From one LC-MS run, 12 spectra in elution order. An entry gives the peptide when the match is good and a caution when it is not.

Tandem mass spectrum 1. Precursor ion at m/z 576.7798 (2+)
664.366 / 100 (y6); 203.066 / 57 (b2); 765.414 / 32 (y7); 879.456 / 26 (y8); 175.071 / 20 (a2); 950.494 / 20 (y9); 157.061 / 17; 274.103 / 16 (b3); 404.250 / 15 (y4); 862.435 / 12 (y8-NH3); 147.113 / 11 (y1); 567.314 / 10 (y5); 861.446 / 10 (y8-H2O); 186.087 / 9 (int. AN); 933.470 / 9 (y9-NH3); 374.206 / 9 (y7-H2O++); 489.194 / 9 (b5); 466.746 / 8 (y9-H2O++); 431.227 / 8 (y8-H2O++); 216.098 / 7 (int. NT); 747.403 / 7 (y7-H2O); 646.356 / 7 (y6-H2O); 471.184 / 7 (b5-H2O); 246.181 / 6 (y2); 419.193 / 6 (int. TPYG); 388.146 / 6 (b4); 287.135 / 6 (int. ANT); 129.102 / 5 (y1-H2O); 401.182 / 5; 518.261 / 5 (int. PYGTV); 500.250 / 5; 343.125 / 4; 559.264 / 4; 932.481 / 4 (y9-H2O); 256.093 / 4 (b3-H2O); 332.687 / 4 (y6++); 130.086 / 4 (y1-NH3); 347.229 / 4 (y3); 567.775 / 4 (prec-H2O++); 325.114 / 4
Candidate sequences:
  SDANTPYGTVK: 0.99

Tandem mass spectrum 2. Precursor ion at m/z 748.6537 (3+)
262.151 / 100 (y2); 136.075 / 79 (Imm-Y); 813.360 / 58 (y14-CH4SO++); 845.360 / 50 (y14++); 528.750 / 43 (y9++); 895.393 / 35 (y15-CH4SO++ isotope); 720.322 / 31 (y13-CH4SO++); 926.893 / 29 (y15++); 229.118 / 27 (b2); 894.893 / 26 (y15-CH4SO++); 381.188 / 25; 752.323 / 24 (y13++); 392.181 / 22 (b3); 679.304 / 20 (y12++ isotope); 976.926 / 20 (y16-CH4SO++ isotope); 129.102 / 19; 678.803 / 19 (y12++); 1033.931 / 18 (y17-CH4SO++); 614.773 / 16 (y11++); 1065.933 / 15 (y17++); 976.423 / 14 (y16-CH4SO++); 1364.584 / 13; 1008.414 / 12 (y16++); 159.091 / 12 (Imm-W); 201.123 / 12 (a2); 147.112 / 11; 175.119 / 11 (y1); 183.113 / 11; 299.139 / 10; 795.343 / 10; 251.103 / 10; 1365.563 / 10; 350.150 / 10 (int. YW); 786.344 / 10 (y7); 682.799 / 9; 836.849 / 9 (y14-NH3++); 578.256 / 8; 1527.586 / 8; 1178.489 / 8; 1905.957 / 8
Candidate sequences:
  LDYYWM[Oxidation]QGDNRHNSADSR: 0.99

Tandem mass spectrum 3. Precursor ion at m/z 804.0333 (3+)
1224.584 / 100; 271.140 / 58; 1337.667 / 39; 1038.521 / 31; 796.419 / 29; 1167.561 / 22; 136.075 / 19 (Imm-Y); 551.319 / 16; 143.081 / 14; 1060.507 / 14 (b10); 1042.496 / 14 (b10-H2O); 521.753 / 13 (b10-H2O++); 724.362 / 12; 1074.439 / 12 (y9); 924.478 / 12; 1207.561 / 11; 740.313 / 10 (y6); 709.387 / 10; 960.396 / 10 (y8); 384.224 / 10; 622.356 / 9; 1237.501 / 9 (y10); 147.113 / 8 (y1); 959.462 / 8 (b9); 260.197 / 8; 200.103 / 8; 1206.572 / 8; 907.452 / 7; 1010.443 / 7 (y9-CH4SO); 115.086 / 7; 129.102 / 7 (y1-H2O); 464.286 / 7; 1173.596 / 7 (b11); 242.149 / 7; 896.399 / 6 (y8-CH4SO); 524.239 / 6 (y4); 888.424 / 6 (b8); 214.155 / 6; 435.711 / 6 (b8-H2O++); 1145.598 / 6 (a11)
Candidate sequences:
  M[Oxidation]RPGLTSEATLYNGYTDTM[Oxidation]EK: 0.90
Further peaks fit a co-eluting peptide: AAQLGENQSSASGFLK (2+), giving b2 (143.081) | y2 (260.197) | b3 (271.140) | b4 (384.224) | y4 (464.286) | y5 (551.319) | y6 (622.356) | y7 (709.387) | y8 (796.419) | y9 (924.478) | y10 (1038.521) | y11 (1167.561) | y12 (1224.584) | y13 (1337.667)

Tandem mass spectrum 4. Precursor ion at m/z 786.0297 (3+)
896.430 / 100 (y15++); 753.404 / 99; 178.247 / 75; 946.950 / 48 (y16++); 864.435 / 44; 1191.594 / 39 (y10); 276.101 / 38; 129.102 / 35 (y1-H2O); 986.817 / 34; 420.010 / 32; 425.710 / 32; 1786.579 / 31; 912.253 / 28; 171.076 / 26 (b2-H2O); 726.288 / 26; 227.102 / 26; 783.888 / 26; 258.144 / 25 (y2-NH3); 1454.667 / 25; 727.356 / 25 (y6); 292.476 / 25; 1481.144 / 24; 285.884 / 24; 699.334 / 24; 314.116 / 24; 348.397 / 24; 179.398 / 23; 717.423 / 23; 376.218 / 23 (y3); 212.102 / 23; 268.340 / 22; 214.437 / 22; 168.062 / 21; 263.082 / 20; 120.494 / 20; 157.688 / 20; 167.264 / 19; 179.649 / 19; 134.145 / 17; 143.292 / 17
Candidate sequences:
  TSM[Oxidation]QTPEINM[Oxidation]HDVLSTYTQK: 0.90

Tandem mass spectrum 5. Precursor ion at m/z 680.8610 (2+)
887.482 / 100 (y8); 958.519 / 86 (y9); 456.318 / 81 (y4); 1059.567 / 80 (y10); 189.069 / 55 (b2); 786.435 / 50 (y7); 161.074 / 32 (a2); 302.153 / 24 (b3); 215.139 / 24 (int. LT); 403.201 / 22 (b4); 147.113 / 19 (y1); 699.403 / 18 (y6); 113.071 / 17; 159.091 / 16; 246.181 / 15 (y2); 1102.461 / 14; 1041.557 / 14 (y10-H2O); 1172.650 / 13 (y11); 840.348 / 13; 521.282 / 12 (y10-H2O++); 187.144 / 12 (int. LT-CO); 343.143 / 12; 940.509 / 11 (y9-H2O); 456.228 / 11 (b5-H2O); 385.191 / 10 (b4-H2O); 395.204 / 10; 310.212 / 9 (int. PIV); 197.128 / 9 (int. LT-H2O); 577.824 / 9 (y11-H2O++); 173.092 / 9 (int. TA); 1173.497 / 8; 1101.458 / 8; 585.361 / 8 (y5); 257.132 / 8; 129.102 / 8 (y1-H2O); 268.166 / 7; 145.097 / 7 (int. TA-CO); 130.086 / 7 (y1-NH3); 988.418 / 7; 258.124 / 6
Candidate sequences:
  GMLTATSNEPIVK: 0.99

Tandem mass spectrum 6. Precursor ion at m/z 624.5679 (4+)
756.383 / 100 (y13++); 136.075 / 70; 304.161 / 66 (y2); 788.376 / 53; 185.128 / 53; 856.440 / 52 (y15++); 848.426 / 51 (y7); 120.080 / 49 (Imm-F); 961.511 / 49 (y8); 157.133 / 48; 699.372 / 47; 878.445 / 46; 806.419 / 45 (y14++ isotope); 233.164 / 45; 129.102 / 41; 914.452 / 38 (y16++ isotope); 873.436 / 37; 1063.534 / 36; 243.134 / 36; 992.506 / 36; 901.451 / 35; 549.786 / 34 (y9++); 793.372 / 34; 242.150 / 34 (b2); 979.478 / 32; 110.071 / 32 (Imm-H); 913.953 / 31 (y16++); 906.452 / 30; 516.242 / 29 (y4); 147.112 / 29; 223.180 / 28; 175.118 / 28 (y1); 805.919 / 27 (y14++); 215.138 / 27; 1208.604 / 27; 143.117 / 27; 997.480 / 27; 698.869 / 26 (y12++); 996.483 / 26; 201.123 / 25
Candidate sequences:
  LQEQGLDTVDANLHLGFKPDER: 0.99

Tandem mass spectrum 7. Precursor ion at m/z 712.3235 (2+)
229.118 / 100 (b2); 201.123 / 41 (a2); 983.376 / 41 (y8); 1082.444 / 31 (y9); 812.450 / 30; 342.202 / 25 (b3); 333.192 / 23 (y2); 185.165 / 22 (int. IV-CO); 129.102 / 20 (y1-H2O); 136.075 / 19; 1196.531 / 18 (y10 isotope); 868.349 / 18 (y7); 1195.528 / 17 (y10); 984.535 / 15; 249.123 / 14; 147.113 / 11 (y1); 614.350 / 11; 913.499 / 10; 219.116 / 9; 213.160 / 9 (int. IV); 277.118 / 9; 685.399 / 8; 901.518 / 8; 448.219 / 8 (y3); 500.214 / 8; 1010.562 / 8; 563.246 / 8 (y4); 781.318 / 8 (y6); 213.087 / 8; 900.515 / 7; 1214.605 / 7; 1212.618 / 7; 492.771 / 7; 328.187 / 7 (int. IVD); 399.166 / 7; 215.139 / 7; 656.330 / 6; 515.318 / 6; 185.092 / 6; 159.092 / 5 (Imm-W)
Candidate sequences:
  VEIVDSSMDDWK: 0.99

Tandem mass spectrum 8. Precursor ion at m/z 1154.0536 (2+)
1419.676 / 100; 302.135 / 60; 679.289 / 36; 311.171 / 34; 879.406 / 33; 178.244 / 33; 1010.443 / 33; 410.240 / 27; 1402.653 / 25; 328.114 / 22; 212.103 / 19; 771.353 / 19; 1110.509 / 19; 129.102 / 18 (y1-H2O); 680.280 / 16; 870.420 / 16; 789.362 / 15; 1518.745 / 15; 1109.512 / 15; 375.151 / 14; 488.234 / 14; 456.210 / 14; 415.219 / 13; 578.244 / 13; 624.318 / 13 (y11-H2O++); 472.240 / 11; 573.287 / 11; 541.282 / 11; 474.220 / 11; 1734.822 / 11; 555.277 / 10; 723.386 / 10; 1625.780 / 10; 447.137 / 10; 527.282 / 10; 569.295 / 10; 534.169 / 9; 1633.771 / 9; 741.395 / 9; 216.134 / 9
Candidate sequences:
  SLPTDINDADYVQDVDQSALK: 0.60
Further peaks fit a co-eluting peptide: SDVLGTTDVPNVVMTVTDDDSK (2+), giving b3 (302.135) | b4 (415.219) | b5 (472.240) | b6 (573.287) | b8 (789.362)

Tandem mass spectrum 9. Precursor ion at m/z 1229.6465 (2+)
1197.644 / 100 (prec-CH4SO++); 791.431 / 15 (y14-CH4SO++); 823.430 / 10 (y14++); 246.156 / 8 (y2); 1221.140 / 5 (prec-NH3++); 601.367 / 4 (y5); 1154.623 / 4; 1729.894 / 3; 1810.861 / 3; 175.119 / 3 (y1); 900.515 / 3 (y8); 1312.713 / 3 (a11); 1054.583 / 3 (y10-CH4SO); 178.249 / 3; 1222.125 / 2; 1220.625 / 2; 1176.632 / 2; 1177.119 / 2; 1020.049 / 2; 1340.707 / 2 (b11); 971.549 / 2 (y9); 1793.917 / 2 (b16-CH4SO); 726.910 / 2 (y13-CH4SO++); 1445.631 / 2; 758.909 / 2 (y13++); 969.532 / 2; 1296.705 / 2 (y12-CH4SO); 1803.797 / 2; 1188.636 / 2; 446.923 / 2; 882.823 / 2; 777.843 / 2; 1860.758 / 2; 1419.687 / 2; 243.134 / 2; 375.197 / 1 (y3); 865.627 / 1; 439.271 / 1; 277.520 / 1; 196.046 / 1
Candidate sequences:
  LLEQTLDERLEM[Oxidation]AGIEIIEAR: 0.90

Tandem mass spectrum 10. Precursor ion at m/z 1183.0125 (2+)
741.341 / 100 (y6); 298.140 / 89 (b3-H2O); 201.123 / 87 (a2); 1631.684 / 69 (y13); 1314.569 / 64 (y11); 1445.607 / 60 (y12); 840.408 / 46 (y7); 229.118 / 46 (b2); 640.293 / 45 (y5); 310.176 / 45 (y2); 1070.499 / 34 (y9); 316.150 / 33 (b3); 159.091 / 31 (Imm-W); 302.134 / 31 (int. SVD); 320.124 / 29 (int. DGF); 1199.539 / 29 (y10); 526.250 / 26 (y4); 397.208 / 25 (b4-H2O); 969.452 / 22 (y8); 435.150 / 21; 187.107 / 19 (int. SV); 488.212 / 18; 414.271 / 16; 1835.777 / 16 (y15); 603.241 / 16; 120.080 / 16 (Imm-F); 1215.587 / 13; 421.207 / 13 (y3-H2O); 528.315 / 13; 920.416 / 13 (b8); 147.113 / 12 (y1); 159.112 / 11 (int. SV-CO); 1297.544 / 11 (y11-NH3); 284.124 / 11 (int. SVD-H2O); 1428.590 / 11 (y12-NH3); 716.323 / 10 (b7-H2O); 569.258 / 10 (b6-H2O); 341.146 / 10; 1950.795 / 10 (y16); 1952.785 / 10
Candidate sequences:
  DISVDGFWMDETEVTNSEYK: 0.99

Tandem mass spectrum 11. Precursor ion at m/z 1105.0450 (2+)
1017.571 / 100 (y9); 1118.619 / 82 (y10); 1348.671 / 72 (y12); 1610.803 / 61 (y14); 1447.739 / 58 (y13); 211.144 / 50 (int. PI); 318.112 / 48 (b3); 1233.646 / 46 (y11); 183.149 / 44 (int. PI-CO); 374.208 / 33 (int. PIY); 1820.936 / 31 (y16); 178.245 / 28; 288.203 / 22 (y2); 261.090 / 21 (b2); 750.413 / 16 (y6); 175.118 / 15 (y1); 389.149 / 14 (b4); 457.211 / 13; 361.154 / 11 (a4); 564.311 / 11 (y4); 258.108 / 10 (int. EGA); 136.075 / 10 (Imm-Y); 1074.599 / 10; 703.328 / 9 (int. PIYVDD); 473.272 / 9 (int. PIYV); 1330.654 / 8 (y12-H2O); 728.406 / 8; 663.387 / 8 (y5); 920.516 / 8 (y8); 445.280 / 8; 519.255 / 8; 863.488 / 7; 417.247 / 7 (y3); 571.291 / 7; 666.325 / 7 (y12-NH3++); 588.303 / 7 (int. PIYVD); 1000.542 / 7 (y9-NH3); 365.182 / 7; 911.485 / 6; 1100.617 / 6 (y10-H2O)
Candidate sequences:
  MEGAPIYVDDTPGLSVFELR: 0.99

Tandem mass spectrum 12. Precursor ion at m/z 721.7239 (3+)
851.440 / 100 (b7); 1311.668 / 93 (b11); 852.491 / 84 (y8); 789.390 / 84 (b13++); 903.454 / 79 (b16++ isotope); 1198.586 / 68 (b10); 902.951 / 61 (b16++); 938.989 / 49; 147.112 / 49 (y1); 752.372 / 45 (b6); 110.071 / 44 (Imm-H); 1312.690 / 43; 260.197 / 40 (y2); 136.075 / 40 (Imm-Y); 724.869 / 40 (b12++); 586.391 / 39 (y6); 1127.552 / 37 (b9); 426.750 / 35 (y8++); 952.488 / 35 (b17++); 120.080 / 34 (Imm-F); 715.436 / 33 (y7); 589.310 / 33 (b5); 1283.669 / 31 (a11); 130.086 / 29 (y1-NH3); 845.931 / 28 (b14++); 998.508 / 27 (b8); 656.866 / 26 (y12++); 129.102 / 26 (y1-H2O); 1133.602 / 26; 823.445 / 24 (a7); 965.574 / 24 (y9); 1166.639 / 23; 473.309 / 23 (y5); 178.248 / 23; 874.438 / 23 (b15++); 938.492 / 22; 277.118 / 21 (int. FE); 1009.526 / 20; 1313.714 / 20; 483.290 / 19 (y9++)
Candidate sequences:
  RGFEVYVFEALHEIGGVLK: 0.99

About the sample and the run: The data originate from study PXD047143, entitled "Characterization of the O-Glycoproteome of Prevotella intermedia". The material is from Prevotella intermedia ATCC 25611 = DSM 20706. The proteins underwent trypsin digestion. The instrument was Orbitrap Fusion Lumos.